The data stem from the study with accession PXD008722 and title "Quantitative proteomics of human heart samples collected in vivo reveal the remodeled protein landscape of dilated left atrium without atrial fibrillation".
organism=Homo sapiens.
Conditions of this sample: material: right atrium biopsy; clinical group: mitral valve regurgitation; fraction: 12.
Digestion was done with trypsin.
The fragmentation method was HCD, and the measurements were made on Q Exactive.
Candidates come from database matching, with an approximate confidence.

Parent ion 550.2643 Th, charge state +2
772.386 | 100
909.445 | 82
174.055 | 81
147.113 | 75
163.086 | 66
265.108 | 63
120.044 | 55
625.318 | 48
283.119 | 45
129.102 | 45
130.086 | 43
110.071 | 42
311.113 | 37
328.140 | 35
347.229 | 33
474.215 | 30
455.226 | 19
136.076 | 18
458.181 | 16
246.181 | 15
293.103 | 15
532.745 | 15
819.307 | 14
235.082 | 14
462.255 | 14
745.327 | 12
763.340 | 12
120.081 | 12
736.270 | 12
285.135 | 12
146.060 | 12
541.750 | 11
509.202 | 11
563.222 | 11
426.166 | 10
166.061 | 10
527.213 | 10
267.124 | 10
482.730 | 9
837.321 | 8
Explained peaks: 147.113 y1 +K; 246.181 y2 +V; 347.229 y3 +T; 462.255 y4 +D; 625.318 y5 +Y; 772.386 y6 +F; 909.445 y7 +H; 455.226 y7 2+; 328.140 b2 +W[Trp->Kynurenin]H; 129.102 y1-H2O; 130.086 y1-NH3; 163.086 a1; 541.750 prec-NH3 2+; 285.135 int. HF; 426.166 int. FYD; 527.213 int. FYDT; 563.222 int. HFYD; 110.071 imm. H; 120.081 imm. F; 136.076 imm. Y
Rank 1: W[Trp->Kynurenin]HFYDTVK, good, 90%
Mods: oxidation to kynurenine on W1; Calculated mass: 1098.5134 Da; Error: +0.5 ppm; Explained intensity: 59%; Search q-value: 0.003; Organism: Homo sapiens; Stretches of unproven order: none